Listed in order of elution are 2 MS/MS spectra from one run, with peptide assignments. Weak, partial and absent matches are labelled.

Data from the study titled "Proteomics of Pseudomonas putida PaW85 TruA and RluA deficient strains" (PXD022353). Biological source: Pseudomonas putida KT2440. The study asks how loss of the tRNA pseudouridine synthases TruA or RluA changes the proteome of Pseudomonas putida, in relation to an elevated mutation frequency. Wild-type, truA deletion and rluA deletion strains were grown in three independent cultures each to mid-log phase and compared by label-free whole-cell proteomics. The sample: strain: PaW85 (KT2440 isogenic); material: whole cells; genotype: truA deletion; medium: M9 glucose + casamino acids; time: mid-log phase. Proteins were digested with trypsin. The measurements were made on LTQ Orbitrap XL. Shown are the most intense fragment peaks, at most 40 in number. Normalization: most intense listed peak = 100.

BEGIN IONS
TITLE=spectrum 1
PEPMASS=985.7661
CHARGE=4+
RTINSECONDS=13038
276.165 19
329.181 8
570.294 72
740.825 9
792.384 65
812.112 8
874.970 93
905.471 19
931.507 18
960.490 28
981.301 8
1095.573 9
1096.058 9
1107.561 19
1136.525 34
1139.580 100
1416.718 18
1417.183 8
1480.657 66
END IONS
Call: GTGLDVYEKEPLSDSPLFKLPNALTLPHIGSATAETR with an M+2 precursor
Match confidence: low, 60%
Peaks accounted for: {"y11": 1139.58, "y17^2": 874.97, "y11^2": 570.29, "y8": 792.38, "y9": 905.47, "y2": 276.17, "y18^2": 931.51, "b20^2": 1095.57, "b4": 329.18, "y23^3": 812.11}

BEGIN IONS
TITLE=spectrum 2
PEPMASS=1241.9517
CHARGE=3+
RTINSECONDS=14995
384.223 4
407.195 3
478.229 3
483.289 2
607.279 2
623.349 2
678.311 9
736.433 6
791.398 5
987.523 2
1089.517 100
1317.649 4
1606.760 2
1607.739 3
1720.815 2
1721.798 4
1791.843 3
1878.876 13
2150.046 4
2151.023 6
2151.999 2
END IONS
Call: NLSKPC[Carbamidomethyl]SDSKAIAQVGTISANSDSSIGEIIAEAMEK with an M+2 precursor
Match confidence: low, 55%
Peaks accounted for: {"y6": 678.31, "y7": 791.40, "y3": 407.20, "y4": 478.23, "y5": 607.28}